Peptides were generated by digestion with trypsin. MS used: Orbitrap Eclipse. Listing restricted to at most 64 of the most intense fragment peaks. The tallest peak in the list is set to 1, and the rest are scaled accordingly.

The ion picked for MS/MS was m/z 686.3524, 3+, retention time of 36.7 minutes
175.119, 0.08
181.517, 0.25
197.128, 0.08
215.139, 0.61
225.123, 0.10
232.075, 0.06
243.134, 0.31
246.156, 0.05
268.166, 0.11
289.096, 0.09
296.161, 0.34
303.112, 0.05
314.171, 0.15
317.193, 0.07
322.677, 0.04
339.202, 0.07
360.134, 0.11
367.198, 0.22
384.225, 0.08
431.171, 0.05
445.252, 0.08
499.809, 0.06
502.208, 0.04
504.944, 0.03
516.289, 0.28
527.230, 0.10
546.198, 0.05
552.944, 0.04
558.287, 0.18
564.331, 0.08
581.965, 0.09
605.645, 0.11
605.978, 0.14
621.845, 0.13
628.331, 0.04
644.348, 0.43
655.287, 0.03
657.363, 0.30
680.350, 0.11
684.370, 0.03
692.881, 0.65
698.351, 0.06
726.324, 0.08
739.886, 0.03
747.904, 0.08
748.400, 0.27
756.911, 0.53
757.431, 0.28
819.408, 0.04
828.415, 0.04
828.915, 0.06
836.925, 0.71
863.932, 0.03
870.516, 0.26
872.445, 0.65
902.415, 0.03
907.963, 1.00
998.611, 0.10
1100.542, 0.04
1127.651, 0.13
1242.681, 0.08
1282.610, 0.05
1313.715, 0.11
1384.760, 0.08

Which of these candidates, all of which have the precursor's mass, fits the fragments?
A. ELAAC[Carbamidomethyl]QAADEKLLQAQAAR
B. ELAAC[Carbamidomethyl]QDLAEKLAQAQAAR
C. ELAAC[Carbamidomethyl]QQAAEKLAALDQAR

The peptide is ELAAC[Carbamidomethyl]QAADEKLLQAQAAR (A). Matched b and y ions by option: 25 for A, 15 for B and 10 for C.

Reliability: almost certain
Identified fragments: 175.119 y1; 246.156 y2; 317.193 y3; 445.252 y4; 516.289 y5; 644.348 y6; 322.677 y6(2+); 757.431 y7; 870.516 y8; 998.611 y9; 499.809 y9(2+); 1127.651 y10; 564.331 y10(2+); 1242.681 y11; 621.845 y11(2+); 1313.715 y12; 657.363 y12(2+); 1384.760 y13; 692.881 y13(2+); 756.911 y14(2+); 836.925 y15(2+); 872.445 y16(2+); 581.965 y16(3+); 907.963 y17(2+); 605.645 y17(3+); 243.134 b2; 314.171 b3; 684.370 y13-NH3(2+); 747.904 y14-H2O(2+); 748.400 y14-NH3(2+); 828.415 y15-NH3(2+); 863.932 y16-NH3(2+); 225.123 b2-H2O; 296.161 b3-H2O; 367.198 b4-H2O; 527.230 b5-H2O; 655.287 b6-H2O; 726.324 b7-H2O; 1282.610 b12-H2O; 698.351 b13-H2O(2+); 215.139 a2; 680.350 precursor-H2O(3+); 232.075 int. AC[Carbamidomethyl]; 289.096 int. C[Carbamidomethyl]Q; 303.112 int. AAC[Carbamidomethyl]; 360.134 int. AC[Carbamidomethyl]Q; 431.171 int. AAC[Carbamidomethyl]Q; 605.978 y17(3+) 13C; 828.915 y15-NH3(2+) 13C